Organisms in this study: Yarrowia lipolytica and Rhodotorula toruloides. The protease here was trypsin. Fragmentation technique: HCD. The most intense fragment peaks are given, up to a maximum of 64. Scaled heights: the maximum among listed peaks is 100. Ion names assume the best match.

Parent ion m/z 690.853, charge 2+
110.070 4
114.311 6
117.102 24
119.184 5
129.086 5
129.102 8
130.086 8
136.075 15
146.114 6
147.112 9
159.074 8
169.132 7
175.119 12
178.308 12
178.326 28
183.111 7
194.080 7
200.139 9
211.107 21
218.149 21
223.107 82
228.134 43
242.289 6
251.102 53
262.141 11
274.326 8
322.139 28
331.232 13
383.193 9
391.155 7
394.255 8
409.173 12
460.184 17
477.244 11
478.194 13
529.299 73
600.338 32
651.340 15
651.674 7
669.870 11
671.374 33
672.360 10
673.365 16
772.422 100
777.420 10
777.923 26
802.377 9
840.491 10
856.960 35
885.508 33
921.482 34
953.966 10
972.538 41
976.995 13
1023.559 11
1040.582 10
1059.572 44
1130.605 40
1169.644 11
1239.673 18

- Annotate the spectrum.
  y1 147.11, y2 262.14, y5 529.30, y6 600.34, y7 671.37, y8 772.42, y9 885.51, y10 972.54, y11 1059.57, y12 1130.61, b2 251.10, b3 322.14, b4 409.17, y1-18 129.10, y1-17 130.09, b5-18 478.19, a2 223.11, int PAVD 383.19, immonium Y 136.08

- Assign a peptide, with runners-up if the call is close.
  SYASSITAAPAVDK
Assignment confidence: high
Likely also present: VQESASQVAQEAHTTAVIAK/3 at m/z 690.03, with y2 218.15, b2 228.13, y3 331.23, y8 840.49, y10 1040.58, y12 1239.67